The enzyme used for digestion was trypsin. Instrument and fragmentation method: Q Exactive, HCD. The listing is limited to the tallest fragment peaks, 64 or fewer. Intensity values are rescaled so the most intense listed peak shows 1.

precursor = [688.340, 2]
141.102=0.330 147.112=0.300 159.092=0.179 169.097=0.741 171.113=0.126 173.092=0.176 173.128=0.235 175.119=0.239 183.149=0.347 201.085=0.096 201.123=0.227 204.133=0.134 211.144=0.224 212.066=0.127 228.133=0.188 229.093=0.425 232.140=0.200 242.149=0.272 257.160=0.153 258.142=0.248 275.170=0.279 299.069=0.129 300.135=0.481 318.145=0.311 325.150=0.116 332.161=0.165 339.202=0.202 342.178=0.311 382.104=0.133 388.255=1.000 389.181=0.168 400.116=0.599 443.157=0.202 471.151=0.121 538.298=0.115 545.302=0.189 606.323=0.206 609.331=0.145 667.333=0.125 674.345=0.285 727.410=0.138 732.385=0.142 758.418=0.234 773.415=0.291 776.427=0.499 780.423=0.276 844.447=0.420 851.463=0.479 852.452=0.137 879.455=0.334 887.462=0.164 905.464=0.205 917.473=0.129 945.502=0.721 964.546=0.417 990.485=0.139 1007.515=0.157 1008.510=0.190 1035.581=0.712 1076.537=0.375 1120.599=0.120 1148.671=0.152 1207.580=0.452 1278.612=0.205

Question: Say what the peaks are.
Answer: y1 = 175.119 | y2 = 232.140 | y5 = 545.302 | y6 = 674.345 | y7 = 773.415 | y8 = 844.447 | y9 = 945.502 | y10 = 1076.537 | y11 = 1207.580 | y12 = 1278.612 | b2 = 169.097 | b3 = 300.135 | a2 = 141.102

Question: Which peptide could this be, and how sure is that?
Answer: PAMMTAVEALEGR
Confidence: 99%
Not ruled out: none

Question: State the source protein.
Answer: Endoribonuclease Dicer (Dicer1, A6JER2), residues 1262 to 1274.

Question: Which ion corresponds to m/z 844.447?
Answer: Ion y8 is the peak at m/z 844.447: the last 8 residues (AVEALEGR), charge 1+.

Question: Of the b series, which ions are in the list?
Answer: b2 and b3.